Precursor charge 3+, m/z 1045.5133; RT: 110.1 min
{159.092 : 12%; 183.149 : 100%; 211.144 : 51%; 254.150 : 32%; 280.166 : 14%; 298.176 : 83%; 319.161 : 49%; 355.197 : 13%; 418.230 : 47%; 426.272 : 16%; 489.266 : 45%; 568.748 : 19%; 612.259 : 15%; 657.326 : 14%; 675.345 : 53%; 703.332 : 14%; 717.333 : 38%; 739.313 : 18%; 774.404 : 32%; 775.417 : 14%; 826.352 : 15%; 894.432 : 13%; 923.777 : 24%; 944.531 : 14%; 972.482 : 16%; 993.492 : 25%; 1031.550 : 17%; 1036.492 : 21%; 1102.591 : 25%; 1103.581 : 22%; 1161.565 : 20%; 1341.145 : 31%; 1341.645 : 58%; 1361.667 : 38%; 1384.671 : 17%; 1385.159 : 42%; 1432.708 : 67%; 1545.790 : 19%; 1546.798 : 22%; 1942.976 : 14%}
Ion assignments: 319.161 = y3; 418.230 = y4; 489.266 = y5; 675.345 = y6; 1031.550 = y10; 1102.591 = y11; 1361.667 = y14; 1432.708 = y15; 1545.790 = y16; 1942.976 = y19; 1161.565 = y23²⁺; 1341.145 = y26²⁺; 254.150 = b3; 183.149 = PI-CO internal; 211.144 = PI internal; 280.166 = PIS-H2O internal; 298.176 = PIS internal; 657.326 = PISPFD internal; 159.092 = imm. W; 1341.645 = y26²⁺ isotope; 1546.798 = y16 isotope
Interpretation: GVPISPFDGHGQPYHIAGSDASGIVWAVGDK
Match confidence: near certain, 99%
Lower-ranked matches: none in contention
PTMs: none | Formula: C142H208N38O43 | Share of listed intensity explained: 68% | Species: Ruegeria pomeroyi | Measured neutral mass: 3133.518 Da

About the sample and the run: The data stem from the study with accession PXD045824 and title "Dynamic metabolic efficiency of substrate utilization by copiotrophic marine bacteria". The study's record names Alteromonas macleodii and Ruegeria pomeroyi DSS-3. Sample details: strain: DSS-3; material: cells; medium: acetate. Proteolysis was carried out with trypsin. Recorded on Orbitrap Fusion.